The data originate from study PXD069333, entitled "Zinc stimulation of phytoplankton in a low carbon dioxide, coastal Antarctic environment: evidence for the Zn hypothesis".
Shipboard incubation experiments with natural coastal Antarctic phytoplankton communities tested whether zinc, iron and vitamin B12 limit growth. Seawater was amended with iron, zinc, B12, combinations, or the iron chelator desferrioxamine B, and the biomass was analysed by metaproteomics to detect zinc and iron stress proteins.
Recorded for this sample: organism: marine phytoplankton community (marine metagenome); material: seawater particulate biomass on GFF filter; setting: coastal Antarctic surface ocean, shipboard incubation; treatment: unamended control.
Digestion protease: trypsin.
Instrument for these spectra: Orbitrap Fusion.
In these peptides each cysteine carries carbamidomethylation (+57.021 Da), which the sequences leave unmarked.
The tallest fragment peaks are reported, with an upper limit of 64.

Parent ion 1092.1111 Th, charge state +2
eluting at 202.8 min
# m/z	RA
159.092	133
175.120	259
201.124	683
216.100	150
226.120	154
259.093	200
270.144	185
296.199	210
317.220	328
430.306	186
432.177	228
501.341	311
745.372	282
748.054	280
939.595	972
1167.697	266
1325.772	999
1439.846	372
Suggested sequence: ISLSSQELSADLPDLLALGIK
Posterior probability: 90%
Runners-up: nothing close
Modifications: none
Elemental formula: C97H167N23O33
Calculated mass: 2182.2097 Da
Share of listed intensity explained: 74%
Backbone bonds with an ion: 8 of 20
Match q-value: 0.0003
Observed mass: 2182.208 Da
Order not shown by the fragments: I1-S2, L3-E7, S9-A10, D11-L12, P13-L16, G19-K21
Fragment matches:
- y3, 317.220
- y4, 430.306
- y5, 501.341
- y9, 939.595
- y11, 1167.697
- y13, 1325.772
- b2, 201.124
- b7, 745.372
- b3-H2O, 296.199
- SQ internal, 216.100
- SSQE internal, 432.177